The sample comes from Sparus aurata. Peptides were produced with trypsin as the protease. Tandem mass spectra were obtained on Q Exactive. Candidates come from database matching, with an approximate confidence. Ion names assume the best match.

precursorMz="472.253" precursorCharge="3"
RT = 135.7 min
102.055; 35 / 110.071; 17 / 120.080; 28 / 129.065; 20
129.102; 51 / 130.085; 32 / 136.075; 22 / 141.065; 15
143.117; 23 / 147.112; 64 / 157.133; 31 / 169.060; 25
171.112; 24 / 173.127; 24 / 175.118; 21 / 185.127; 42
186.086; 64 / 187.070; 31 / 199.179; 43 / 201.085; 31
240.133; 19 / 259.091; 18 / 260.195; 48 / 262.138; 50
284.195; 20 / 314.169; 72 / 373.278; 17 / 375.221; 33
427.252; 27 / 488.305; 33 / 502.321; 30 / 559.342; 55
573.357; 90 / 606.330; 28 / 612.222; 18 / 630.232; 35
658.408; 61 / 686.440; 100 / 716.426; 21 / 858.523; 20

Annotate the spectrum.
y1 +K 147.11, y2 +L 260.20, y3 +I 373.28, y4 +E 502.32, y5 +A 573.36, y6 +L 686.44, b7 630.23, y1-H2O 129.10, y1-NH3 130.09, b7-H2O 612.22, internal AVL 284.20, internal LAE 314.17, internal LAEI 427.25, E immonium 102.06

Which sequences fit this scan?
GGGEEEAVLAEILK
Est. probability: 99%
Runners-up: none
Probable second peptide in the scan: GQVSAITVVALLDK/3 at m/z 471.95, with b2 186.09, y2 262.14, y3 375.22, y4 488.31, y5 559.34, y6 658.41, y8 858.52